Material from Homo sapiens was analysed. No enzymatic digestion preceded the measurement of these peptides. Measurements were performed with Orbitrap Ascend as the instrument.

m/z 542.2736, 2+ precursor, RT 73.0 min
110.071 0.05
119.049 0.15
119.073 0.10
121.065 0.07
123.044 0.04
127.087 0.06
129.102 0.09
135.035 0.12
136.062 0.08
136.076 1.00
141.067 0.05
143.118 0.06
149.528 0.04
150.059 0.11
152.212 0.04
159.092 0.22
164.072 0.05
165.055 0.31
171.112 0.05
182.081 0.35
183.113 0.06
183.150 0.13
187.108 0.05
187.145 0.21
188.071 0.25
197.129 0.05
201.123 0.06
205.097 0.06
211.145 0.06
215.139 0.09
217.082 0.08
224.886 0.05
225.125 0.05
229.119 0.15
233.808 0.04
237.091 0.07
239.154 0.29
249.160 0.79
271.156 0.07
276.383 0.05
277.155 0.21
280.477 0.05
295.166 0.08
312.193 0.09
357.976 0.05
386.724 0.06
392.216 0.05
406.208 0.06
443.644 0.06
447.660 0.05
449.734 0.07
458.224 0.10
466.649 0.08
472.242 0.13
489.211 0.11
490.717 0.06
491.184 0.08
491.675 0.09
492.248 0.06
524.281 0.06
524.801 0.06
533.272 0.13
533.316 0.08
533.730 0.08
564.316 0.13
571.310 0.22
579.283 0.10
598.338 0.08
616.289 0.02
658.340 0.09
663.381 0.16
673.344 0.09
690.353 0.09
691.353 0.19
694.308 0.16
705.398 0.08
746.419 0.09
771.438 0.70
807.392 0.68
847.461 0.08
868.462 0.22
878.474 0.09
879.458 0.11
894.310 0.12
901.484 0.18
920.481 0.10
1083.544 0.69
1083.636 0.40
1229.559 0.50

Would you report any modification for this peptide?
No, nothing to report.

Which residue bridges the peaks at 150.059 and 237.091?
gap=87.032; residue=serine (S); residue mass=87.032

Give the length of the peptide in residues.
It has 9 residues.

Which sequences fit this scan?
  YLLDKDVSM (0.99)

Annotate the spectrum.
mz,ion
150.059,y1 +M
237.091,y2 +S
579.283,y5 +KDV
694.308,y6 +D
807.392,y7 +L
920.481,y8 +L
277.155,b2 +YL
847.461,b7
249.160,a2
533.272,precursor-H2O^2
1083.544,precursor
458.224,internal DKDV
472.242,internal LDKD
136.076,immonium Y

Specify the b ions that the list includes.
b2 and b7.

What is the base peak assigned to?
m/z 136.076 is identified as immonium Y, representing the immonium ion of tyrosine.

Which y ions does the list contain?
y1, y2, y5, y6, y7 and y8.

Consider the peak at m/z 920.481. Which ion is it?
The m/z 920.481 peak is y8, meaning the last 8 residues (LLDKDVSM), charge 1+.